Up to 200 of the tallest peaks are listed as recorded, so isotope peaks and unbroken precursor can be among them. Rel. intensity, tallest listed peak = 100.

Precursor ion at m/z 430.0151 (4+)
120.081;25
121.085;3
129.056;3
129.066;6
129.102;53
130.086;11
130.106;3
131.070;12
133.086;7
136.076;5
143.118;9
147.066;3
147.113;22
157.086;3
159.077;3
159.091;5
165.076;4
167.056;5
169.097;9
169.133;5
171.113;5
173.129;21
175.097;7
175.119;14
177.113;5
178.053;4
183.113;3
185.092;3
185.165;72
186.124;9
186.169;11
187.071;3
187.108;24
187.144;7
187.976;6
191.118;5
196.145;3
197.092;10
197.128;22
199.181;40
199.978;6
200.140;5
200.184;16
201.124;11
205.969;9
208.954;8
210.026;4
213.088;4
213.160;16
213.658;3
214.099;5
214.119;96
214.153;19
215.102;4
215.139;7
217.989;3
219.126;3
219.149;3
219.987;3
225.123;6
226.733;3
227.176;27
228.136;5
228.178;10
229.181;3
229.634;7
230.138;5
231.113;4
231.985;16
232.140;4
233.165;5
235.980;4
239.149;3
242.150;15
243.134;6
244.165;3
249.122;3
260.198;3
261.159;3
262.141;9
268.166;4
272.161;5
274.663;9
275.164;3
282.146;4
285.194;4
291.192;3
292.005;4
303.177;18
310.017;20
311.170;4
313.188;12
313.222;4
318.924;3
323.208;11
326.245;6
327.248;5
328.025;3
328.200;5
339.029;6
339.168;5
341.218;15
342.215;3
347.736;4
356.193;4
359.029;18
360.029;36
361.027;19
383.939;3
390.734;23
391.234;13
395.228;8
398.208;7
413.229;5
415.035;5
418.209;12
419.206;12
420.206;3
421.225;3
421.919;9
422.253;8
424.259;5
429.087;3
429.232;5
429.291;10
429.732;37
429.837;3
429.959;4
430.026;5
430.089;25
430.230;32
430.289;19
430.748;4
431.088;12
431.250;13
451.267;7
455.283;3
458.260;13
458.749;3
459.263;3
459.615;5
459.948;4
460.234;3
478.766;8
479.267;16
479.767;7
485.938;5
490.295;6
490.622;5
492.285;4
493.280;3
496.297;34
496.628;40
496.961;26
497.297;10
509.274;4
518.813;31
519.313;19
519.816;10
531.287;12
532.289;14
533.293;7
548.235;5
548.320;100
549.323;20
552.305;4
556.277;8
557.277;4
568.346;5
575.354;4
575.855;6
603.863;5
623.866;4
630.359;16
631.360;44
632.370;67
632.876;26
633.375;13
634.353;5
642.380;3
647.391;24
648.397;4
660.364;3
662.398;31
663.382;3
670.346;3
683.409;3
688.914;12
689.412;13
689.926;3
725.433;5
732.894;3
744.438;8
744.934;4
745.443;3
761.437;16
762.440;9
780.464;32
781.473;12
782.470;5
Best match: VIQIGGIGAKPPKPVDK
Confidence in the match: 99%
Modifications: none
Formula: C79H137N21O21
Precursor mass error: +0.9 ppm
Bond coverage: 12 of 16
Source protein: glucuronosyltransferase (WBGene00104261, A0A2A6CW86)
Protein positions: 863-879
Protein's organism: Pristionchus pacificus
Measured neutral mass: 1716.031 Da
Stretches of unproven order: V1-I2, A9-K10, P12-K13, P14-V15
Marked peaks:
147.113,y1
262.141,y2
458.260,y4
229.634,y4^2
683.409,y6
780.464,y7
390.734,y7^2
490.295,y9^2
518.813,y10^2
575.354,y11^2
603.863,y12^2
632.370,y13^2
421.919,y13^3
688.914,y14^2
459.615,y14^3
213.160,b2
341.218,b3
568.346,b6
129.102,y1-H2O
130.086,y1-NH3
623.866,y13-NH3^2
744.438,y15-NH3^2
323.208,b3-H2O
185.165,a2
313.222,a3
228.136,internal IGG
242.150,internal IGA
356.193,internal QIGG
634.353,internal PPKPVD
130.106,y1-H2O isotope
186.169,a2 isotope
391.234,y7^2 isotope
422.253,y13^3 isotope
459.263,y4 isotope
459.948,y14^3 isotope
519.313,y10^2 isotope
519.816,y10^2 2nd isotope
632.876,y13^2 isotope
633.375,y13^2 2nd isotope
689.412,y14^2 isotope
744.934,y15-NH3^2 isotope
781.473,y7 isotope
782.470,y7 2nd isotope

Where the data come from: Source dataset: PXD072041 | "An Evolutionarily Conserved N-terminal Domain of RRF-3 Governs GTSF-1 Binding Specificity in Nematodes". The study's record names Caenorhabditis briggsae and Pristionchus pacificus. Conditions of this sample: material: whole animals (gravid adults); genotype: wild type; treatment: IgG control (rabbit IgG); time: adult; extract: immunoprecipitation. The proteins underwent trypsin digestion. Spectra were recorded on Q Exactive Plus using HCD fragmentation.